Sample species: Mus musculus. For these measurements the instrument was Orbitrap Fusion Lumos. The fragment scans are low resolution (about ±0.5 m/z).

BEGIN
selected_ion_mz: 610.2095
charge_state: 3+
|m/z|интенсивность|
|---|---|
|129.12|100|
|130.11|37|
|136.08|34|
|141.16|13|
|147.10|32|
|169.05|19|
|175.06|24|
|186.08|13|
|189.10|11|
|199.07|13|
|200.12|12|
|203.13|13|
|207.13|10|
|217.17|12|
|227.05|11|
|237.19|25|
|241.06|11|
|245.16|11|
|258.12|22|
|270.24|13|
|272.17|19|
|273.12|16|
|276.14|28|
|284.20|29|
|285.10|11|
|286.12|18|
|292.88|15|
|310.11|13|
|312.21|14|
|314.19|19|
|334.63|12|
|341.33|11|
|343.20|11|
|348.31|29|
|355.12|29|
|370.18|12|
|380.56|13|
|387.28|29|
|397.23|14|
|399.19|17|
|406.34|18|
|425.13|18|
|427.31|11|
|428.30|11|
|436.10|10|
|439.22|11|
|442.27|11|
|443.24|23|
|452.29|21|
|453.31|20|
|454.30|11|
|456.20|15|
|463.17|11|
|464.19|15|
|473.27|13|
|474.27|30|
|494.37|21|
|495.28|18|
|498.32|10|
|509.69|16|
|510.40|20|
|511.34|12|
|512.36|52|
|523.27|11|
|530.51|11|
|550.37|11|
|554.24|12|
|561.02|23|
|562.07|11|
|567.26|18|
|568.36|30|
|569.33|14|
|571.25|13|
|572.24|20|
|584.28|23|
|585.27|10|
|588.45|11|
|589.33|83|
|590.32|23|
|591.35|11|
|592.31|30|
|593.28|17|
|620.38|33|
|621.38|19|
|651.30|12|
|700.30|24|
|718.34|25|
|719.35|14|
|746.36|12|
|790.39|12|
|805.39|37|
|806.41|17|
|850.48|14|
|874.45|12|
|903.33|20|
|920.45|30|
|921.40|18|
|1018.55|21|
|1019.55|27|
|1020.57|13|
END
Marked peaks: [(147.10, "y_1"), (276.14, "y_2"), (572.24, "y_4"), (903.33, "y_7"), (452.29, "y_7²⁺"), (509.69, "y_8²⁺"), (387.28, "b_4"), (406.34, "b_7²⁺"), (129.12, "y_1-H2O"), (474.27, "y_4-H3PO4"), (718.34, "y_6-H3PO4"), (456.20, "b_5-H3PO4"), (584.28, "b_6-H3PO4"), (292.88, "b_6-H3PO4²⁺"), (620.38, "b_11-H2O²⁺"), (245.16, "a_3"), (554.24, "b_5 or y_4-H2O"), (589.33, "y_5-H3PO4 or y_10-H3PO4²⁺"), (585.27, "b_6-H3PO4 M+1"), (719.35, "y_6-H3PO4 M+1")]
Ranking:
- SGKNS[Phospho]QEDSEDS[Phospho]EEK (confidence 85%)
- S[Phospho]GKNSQEDSEDS[Phospho]EEK (confidence 10%)
Mods: phosphorylation on S5 and phosphorylation on S12
Elemental formula: C63H103N19O40P2
Calculated monoisotopic mass: 1827.6085 Da
Precursor mass error: -1.0 ppm
Bonds covered: 6 of 14
Organism: Mus musculus
Precursor neutral mass: 1827.607 Da
Order not fixed by the main ion series: S1-N4, S5-E7, S9-D11, S12-E13